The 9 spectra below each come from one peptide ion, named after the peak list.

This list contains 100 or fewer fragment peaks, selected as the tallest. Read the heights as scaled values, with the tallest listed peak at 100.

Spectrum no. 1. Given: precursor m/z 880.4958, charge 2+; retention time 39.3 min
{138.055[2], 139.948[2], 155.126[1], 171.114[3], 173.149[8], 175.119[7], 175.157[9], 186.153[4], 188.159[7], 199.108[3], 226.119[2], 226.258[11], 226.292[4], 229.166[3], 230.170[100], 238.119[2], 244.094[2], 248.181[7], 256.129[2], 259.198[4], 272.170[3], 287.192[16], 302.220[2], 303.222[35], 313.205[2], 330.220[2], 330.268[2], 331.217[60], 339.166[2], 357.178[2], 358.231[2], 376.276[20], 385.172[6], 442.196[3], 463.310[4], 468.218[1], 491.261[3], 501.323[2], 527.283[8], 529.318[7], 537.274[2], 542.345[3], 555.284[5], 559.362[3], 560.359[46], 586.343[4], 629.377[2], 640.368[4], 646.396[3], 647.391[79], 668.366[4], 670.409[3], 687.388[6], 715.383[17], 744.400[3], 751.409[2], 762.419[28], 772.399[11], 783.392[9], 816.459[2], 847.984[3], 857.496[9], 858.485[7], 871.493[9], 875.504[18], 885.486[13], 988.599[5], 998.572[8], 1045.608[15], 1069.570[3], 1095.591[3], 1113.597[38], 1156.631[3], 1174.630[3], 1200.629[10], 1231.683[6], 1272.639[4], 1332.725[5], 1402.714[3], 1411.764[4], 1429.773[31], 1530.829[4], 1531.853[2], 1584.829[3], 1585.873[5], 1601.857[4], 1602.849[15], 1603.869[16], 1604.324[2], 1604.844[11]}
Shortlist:
1. (tmt)-TPTGEGLLDSPSK(tmt) [very high, 99%]
Error: +0.1 ppm
Explained intensity: 73%
Ion assignments:
  376.276 y1
  463.310 y2
  560.359 y3
  647.391 y4
  762.419 y5
  875.504 y6
  1045.608 y8
  1231.683 y10
  1332.725 y11
  1429.773 y12
  331.217 b1
  529.318 b3
  586.343 b4
  715.383 b5
  772.399 b6
  885.486 b7
  998.572 b8
  1113.597 b9
  1200.629 b10
  542.345 y3-H2O
  629.377 y4-H2O
  744.400 y5-H2O
  857.496 y6-H2O
  858.485 y6-NH3
  1156.631 y9-H2O
  1411.764 y12-H2O
  1095.591 b9-H2O
  303.222 a1
  501.323 a3
  687.388 a5
  871.493 precursor-H2O(2+)
  171.114 internal-GL
  199.108 internal-PT
  238.119 internal-PTG-H2O
  244.094 internal-GEG
  256.129 internal-PTG
  357.178 internal-GEGL
  385.172 internal-PTGE
  442.196 internal-PTGEG
  230.170 whole tag

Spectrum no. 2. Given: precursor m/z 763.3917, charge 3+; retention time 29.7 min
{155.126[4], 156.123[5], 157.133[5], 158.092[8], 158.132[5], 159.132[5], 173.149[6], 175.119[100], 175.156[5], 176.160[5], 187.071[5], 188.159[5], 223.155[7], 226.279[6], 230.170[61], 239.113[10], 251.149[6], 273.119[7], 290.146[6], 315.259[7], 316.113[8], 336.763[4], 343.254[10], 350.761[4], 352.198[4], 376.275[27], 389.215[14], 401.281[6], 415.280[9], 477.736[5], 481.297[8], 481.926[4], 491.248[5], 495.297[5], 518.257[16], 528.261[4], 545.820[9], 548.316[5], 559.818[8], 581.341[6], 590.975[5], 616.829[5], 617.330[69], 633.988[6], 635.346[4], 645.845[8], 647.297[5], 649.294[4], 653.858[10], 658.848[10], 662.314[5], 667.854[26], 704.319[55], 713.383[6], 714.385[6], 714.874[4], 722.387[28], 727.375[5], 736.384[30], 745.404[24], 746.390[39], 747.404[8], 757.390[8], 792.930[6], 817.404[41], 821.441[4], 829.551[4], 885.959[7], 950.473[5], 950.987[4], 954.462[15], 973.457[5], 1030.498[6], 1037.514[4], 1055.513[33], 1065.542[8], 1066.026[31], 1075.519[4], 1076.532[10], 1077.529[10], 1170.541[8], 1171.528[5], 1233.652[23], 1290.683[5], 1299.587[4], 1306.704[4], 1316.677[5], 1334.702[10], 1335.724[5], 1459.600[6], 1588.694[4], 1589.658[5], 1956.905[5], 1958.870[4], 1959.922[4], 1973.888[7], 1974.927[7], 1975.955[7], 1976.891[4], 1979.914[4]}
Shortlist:
1. (tmt)-LK(tmt)EC(cam)EDTHLGEEVDR [very high, 99%]
Error: +0.6 ppm
Explained intensity: 61%
Ion assignments:
  175.119 y1
  290.146 y2
  389.215 y3
  518.257 y4
  647.297 y5
  704.319 y6
  817.404 y7
  954.462 y8
  477.736 y8(2+)
  1055.513 y9
  528.261 y9(2+)
  1170.541 y10
  1299.587 y11
  1459.600 y12
  973.457 y14(2+)
  343.254 b1
  350.761 b2(2+)
  829.551 b3
  415.280 b3(2+)
  495.297 b4(2+)
  559.818 b5(2+)
  1233.652 b6
  617.330 b6(2+)
  1334.702 b7
  667.854 b7(2+)
  736.384 b8(2+)
  792.930 b9(2+)
  821.441 b10(2+)
  885.959 b11(2+)
  950.473 b12(2+)
  158.092 y1-NH3
  273.119 y2-NH3
  658.848 b7-H2O(2+)
  727.375 b8-H2O(2+)
  315.259 a1
  1306.704 a7
  757.390 precursor-H2O(3+)
  187.071 internal-GE
  223.155 internal-HL-CO
  239.113 internal-TH
  251.149 internal-HL
  316.113 internal-GEE
  352.198 internal-THL
  230.170 whole tag

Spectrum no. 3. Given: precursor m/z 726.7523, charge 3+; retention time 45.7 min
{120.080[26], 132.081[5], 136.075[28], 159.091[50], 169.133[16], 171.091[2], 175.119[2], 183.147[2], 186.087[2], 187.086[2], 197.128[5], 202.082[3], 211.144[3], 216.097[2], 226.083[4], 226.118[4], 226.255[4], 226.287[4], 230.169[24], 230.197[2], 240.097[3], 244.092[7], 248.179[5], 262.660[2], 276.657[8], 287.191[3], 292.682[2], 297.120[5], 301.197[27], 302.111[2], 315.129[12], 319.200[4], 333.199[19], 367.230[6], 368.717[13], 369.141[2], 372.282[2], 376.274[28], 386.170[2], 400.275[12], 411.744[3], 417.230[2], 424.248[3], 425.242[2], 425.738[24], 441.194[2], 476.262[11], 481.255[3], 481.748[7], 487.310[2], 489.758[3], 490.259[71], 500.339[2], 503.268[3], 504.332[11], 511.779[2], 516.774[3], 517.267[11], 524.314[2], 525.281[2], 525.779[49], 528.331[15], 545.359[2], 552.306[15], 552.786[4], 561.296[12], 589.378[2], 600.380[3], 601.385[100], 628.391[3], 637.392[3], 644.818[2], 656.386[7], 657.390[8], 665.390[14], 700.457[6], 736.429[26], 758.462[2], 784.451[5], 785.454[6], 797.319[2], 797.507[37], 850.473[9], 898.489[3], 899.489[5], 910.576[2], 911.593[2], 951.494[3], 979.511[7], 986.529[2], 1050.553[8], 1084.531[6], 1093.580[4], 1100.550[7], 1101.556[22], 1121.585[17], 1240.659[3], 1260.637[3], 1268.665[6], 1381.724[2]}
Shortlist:
1. (tmt)-HGQLANEAAFLPVPQK(tmt) [very high, 99%]
Error: -0.5 ppm
Explained intensity: 70%
Ion assignments:
  376.274 y1
  504.332 y2
  601.385 y3
  301.197 y3(2+)
  700.457 y4
  797.507 y5
  367.230 b1
  424.248 b2
  552.306 b3
  276.657 b3(2+)
  665.390 b4
  333.199 b4(2+)
  736.429 b5
  368.717 b5(2+)
  850.473 b6
  425.738 b6(2+)
  979.511 b7
  490.259 b7(2+)
  1050.553 b8
  525.779 b8(2+)
  1121.585 b9
  561.296 b9(2+)
  1268.665 b10
  1381.724 b11
  487.310 y2-NH3
  292.682 y3-NH3(2+)
  417.230 b6-NH3(2+)
  481.255 b7-H2O(2+)
  481.748 b7-NH3(2+)
  516.774 b8-H2O(2+)
  517.267 b8-NH3(2+)
  552.786 b9-NH3(2+)
  524.314 a3
  637.392 a4
  1240.659 a10
  169.133 internal-PV-CO
  183.147 internal-LP-CO
  186.087 internal-GQ
  197.128 internal-PV
  211.144 internal-LP
  216.097 internal-NE-CO
  226.083 internal-NE-H2O
  226.118 internal-PQ
  244.092 internal-NE
  297.120 internal-ANE-H2O
  315.129 internal-ANE
  120.080 imm. F
  230.169 whole tag

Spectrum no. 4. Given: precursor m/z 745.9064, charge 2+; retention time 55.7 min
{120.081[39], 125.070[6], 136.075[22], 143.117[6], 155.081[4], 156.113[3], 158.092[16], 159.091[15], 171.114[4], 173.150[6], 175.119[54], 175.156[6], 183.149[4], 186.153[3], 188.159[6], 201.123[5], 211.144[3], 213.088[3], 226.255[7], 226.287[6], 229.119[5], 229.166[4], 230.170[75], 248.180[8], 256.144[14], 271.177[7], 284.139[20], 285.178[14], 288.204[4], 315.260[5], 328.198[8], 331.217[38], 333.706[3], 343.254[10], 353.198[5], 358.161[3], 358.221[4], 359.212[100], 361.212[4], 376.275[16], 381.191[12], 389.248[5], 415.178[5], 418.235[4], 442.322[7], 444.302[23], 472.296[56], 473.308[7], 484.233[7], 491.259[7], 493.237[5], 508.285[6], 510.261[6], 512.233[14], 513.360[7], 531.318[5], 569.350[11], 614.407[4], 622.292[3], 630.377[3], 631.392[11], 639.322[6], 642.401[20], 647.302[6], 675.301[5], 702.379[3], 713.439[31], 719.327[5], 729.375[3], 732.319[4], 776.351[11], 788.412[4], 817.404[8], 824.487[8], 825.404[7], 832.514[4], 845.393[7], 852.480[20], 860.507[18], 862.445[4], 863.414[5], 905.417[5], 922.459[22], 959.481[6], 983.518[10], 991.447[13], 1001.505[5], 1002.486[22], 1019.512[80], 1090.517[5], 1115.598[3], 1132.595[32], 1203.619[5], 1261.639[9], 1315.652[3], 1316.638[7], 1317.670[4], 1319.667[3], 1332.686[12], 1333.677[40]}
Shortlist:
1. (tmt)-ELPPWMYGLR [very high, 99%]
Error: +1.9 ppm
Explained intensity: 60%
Ion assignments:
  175.119 y1
  288.204 y2
  508.285 y4
  639.322 y5
  825.404 y6
  922.459 y7
  1019.512 y8
  510.261 y8(2+)
  1132.595 y9
  359.212 b1
  472.296 b2
  569.350 b3
  852.480 b5
  983.518 b6
  1203.619 b8
  158.092 y1-NH3
  271.177 y2-NH3
  328.198 y3-NH3
  491.259 y4-NH3
  622.292 y5-NH3
  1002.486 y8-NH3
  331.217 a1
  444.302 a2
  824.487 a5
  143.117 internal-GL-CO
  171.114 internal-GL
  183.149 internal-LP-CO
  211.144 internal-LP
  256.144 internal-PW-CO
  284.139 internal-PW
  381.191 internal-PPW
  415.178 internal-PWM
  512.233 internal-PPWM
  732.319 internal-PPWMYG
  136.075 imm. Y
  159.091 imm. W
  230.170 whole tag

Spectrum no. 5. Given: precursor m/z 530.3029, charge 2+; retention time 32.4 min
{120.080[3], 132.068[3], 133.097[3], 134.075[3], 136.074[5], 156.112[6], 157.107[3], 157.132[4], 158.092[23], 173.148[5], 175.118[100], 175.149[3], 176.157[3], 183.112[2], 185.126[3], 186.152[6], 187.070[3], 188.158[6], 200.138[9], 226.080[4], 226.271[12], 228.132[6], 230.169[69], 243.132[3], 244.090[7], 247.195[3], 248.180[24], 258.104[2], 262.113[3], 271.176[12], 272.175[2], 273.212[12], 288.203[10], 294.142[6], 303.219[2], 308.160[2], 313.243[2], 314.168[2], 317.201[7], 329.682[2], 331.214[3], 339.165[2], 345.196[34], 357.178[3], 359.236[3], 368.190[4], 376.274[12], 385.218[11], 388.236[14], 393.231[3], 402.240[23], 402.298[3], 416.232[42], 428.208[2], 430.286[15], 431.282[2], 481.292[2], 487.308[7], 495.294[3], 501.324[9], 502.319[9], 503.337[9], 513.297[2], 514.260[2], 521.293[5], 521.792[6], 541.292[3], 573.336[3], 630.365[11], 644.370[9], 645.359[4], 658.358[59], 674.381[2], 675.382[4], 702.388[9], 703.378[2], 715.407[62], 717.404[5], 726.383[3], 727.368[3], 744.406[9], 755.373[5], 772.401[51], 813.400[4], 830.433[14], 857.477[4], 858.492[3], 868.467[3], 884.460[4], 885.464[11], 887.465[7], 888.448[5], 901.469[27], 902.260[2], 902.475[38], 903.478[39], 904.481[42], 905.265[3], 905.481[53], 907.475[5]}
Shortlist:
1. (tmt)-DALENLR [high, 85%]
Error: -1.0 ppm
Explained intensity: 55%
Ion assignments:
  175.118 y1
  288.203 y2
  402.240 y3
  644.370 y5
  715.407 y6
  345.196 b1
  416.232 b2
  658.358 b4
  772.401 b5
  157.107 y1-H2O
  158.092 y1-NH3
  271.176 y2-NH3
  385.218 y3-NH3
  514.260 y4-NH3
  755.373 b5-NH3
  317.201 a1
  388.236 a2
  501.324 a3
  630.365 a4
  744.406 a5
  521.293 precursor-H2O(2+)
  521.792 precursor-NH3(2+)
  157.132 internal-AL-CO
  185.126 internal-AL
  200.138 internal-NL-CO
  226.080 internal-EN-H2O
  228.132 internal-NL
  243.132 internal-LE
  244.090 internal-EN
  314.168 internal-ALE
  339.165 internal-LEN-H2O
  357.178 internal-LEN
  230.169 whole tag

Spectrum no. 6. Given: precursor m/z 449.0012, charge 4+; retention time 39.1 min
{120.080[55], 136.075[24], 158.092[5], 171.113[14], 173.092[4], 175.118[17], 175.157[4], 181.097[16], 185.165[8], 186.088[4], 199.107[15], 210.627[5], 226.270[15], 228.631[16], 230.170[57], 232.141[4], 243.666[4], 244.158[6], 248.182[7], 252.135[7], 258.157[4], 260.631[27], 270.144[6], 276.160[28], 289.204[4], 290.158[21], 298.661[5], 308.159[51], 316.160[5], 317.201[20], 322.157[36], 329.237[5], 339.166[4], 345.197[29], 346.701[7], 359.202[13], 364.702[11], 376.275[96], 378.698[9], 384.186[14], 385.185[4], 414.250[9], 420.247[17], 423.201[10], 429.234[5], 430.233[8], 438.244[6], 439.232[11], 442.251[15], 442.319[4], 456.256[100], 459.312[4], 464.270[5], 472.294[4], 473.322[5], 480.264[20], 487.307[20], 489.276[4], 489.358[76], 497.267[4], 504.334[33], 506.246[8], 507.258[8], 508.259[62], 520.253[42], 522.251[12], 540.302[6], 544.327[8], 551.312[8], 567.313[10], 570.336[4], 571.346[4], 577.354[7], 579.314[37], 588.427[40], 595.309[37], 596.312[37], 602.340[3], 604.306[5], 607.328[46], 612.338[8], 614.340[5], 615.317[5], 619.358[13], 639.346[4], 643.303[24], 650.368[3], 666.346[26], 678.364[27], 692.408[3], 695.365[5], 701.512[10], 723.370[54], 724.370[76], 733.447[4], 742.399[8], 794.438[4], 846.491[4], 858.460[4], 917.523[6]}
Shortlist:
1. (tmt)-DYVAPTANLDQK(tmt) [very high, 99%]
Error: -0.9 ppm
Explained intensity: 29%
Ion assignments:
  376.275 y1
  504.334 y2
  619.358 y3
  846.491 y5
  917.523 y6
  345.197 b1
  508.259 b2
  607.328 b3
  678.364 b4
  487.307 y2-NH3
  244.158 y2-NH3(2+)
  858.460 b6-H2O
  317.201 a1
  480.264 a2
  650.368 a4
  252.135 internal-APT-H2O
  270.144 internal-APT
  384.186 internal-PTAN
  497.267 internal-PTANL
  136.075 imm. Y
  230.170 whole tag

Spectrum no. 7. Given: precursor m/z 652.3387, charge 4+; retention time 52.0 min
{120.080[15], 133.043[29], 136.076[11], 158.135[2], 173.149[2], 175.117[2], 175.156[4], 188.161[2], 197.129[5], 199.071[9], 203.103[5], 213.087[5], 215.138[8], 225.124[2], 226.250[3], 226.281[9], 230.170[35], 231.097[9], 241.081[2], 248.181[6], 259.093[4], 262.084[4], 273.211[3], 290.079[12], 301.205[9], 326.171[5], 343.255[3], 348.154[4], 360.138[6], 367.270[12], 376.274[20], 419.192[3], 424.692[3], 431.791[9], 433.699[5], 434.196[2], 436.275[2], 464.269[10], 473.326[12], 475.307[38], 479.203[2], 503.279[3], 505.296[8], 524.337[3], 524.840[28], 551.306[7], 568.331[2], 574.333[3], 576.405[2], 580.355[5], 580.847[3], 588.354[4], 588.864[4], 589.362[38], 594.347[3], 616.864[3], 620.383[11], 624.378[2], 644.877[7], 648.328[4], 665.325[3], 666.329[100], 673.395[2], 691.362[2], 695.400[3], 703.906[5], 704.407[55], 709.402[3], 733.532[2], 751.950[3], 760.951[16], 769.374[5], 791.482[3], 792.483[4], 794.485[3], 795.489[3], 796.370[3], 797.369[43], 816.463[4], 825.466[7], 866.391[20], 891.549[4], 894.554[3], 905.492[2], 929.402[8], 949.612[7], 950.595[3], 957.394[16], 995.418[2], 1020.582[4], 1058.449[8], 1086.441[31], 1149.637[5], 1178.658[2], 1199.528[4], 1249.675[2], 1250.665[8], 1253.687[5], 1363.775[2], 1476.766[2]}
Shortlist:
1. (tmt)-AYSDMC(cam)ELTEEVSEK(tmt)K(tmt) [very high, 99%]
Error: +1.3 ppm
Explained intensity: 73%
Ion assignments:
  376.274 y1
  733.532 y2
  367.270 y2(2+)
  431.791 y3(2+)
  949.612 y4
  475.307 y4(2+)
  524.840 y5(2+)
  589.362 y6(2+)
  704.407 y8(2+)
  760.951 y9(2+)
  825.466 y10(2+)
  905.492 y11(2+)
  769.374 y15(3+)
  301.205 b1
  464.269 b2
  551.306 b3
  666.329 b4
  797.369 b5
  957.394 b6
  1086.441 b7
  1199.528 b8
  580.355 y6-H2O(2+)
  580.847 y6-NH3(2+)
  644.877 y7-H2O(2+)
  695.400 y8-H2O(2+)
  751.950 y9-H2O(2+)
  816.463 y10-H2O(2+)
  273.211 a1
  436.275 a2
  929.402 a6
  1058.449 a7
  197.129 internal-LT-H2O
  203.103 internal-TE-CO
  213.087 internal-TE-H2O
  215.138 internal-LT
  231.097 internal-TE
  241.081 internal-EE-H2O
  259.093 internal-EE
  262.084 internal-C(cam)E-CO
  290.079 internal-C(cam)E
  360.138 internal-TEE
  133.043 imm. C(cam)
  136.076 imm. Y
  230.170 whole tag

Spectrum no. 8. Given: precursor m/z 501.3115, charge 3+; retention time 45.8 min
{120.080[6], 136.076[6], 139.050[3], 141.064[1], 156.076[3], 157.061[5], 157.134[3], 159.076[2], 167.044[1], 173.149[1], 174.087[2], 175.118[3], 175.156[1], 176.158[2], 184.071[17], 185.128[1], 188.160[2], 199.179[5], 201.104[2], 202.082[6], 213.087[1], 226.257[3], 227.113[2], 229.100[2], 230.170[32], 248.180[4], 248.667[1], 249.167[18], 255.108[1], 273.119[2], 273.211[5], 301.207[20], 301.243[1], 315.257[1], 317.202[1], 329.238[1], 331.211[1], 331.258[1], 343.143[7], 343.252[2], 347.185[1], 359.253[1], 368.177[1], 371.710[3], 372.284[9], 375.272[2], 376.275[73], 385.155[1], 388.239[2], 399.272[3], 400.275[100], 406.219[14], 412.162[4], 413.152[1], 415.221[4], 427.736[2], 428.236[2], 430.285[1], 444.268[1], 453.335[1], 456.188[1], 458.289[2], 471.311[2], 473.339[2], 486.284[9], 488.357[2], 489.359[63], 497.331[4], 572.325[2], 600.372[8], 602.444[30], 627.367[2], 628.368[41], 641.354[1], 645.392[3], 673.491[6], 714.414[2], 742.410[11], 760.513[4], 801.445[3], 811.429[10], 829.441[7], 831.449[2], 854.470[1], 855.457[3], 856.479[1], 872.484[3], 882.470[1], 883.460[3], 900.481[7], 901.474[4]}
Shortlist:
1. (tmt)-AVPMNSALIK(tmt) [very high, 99%]
Error: +1.5 ppm
Explained intensity: 75%
Ion assignments:
  376.275 y1
  489.359 y2
  602.444 y3
  760.513 y5
  301.207 b1
  400.275 b2
  497.331 b3
  628.368 b4
  742.410 b5
  829.441 b6
  900.481 b7
  359.253 y1-NH3
  811.429 b6-H2O
  882.470 b7-H2O
  883.460 b7-NH3
  273.211 a1
  372.284 a2
  600.372 a4
  714.414 a5
  801.445 a6
  872.484 a7
  141.064 internal-SA-H2O
  157.134 internal-AL-CO
  159.076 internal-SA
  174.087 internal-NS-CO
  184.071 internal-NS-H2O
  185.128 internal-AL
  201.104 internal-PM-CO
  202.082 internal-NS
  229.100 internal-PM
  255.108 internal-NSA-H2O
  273.119 internal-NSA
  343.143 internal-PMN
  230.170 whole tag

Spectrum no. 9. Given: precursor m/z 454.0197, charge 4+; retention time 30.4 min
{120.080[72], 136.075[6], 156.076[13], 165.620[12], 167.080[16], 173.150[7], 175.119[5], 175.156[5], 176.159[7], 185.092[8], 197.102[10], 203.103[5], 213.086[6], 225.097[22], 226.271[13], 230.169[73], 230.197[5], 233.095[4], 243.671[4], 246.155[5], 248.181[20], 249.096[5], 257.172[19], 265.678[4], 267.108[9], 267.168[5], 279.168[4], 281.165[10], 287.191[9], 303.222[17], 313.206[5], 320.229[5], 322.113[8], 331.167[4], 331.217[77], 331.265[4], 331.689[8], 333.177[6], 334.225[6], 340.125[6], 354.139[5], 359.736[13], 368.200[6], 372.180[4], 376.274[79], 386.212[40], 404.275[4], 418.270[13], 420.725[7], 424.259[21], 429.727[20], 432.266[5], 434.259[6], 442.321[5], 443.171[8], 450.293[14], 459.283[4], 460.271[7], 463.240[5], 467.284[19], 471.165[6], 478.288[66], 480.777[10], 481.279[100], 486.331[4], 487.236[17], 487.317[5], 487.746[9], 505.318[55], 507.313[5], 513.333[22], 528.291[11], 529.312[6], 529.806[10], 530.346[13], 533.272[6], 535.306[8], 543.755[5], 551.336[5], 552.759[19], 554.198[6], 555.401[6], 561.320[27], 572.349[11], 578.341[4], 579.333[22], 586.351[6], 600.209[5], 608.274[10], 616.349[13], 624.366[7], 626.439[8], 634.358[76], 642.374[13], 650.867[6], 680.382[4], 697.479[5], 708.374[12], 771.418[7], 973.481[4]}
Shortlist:
1. (tmt)-MK(tmt)ENPLEHK(tmt) [very high, 99%]
Error: -2.2 ppm
Explained intensity: 25%
Ion assignments:
  376.274 y1
  513.333 y2
  257.172 y2(2+)
  642.374 y3
  359.736 b2(2+)
  424.259 b3(2+)
  481.279 b4(2+)
  529.806 b5(2+)
  586.351 b6(2+)
  650.867 b7(2+)
  624.366 y3-H2O
  230.169 whole tag

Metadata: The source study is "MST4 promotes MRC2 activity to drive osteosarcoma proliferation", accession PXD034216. Sample origin: Homo sapiens. Sample details: strain: SaOS-2; material: osteosarcoma cells; tmt mix: MST4 overexpression and empty vector control, three replicates each. Protease: trypsin. Mass spectrometer: Orbitrap Fusion. Fragmentation method: HCD.